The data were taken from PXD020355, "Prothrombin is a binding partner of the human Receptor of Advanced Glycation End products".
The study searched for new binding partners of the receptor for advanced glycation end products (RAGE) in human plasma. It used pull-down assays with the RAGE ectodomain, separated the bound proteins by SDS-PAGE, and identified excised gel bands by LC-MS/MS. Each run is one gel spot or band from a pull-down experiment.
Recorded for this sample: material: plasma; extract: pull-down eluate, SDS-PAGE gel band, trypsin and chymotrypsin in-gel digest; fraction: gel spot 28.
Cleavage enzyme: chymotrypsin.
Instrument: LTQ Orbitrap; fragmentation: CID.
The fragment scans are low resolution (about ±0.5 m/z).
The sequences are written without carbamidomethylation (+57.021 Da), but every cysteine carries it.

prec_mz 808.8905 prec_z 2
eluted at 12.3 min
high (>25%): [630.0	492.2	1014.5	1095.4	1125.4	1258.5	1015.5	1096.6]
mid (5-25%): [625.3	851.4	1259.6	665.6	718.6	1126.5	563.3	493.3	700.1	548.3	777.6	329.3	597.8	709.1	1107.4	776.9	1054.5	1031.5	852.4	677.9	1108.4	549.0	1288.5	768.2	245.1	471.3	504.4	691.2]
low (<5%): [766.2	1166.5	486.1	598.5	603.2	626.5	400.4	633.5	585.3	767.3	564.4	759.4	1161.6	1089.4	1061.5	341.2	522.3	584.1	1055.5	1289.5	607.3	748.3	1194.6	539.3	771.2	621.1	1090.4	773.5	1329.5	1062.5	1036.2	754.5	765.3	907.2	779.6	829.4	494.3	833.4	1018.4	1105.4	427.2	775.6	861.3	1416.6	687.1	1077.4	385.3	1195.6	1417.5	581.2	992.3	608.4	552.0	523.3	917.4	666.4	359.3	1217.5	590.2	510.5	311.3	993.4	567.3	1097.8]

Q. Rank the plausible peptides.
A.
#1 VTSAPM(ox)PEPQAPGRY, secure, 99%

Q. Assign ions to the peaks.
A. 341.2: b4-H2O+, 492.2: y4+, 493.3: y4+ 13C, 563.3: y5+, 564.4: y5+ 13C, 585.3: b6-H2O+, 603.2: b6+, 630.0: y11++, 665.6: y12++, 700.1: b7+ or y13-H2O++, 709.1: y13++, 718.6: b14++, 829.4: b8+, 1014.5: y9+, 1015.5: y9+ 13C, 1054.5: b10+, 1055.5: b10+ 13C, 1107.4: b11-H2O+, 1125.4: b11+, 1126.5: b11+ 13C, 1161.6: y10+, 1258.5: y11+, 1259.6: y11+ 13C, 1329.5: y12+, 1416.6: y13+, 1417.5: y13+ 13C

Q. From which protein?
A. Immunoglobulin heavy constant mu (IGHM, P01871), residues 378 to 392 (shared; other genes: 1).